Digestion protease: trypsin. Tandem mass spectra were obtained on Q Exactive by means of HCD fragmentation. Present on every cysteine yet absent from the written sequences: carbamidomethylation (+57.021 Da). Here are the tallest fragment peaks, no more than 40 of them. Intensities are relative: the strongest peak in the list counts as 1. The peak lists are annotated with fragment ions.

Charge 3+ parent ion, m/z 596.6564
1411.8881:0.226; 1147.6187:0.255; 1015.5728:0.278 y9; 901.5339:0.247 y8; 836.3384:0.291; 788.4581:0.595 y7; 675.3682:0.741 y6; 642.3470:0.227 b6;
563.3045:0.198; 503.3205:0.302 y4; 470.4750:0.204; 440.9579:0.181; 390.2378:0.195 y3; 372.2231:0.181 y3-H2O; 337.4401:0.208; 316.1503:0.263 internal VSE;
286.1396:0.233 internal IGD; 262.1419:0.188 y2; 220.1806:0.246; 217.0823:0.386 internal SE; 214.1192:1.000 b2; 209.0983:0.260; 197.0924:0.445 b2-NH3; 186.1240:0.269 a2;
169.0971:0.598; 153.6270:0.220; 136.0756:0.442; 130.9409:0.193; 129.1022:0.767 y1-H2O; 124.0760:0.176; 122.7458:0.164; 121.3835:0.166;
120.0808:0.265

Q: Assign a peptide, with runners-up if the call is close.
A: VNVSEIMNIIGDIKDK (confidence 99%)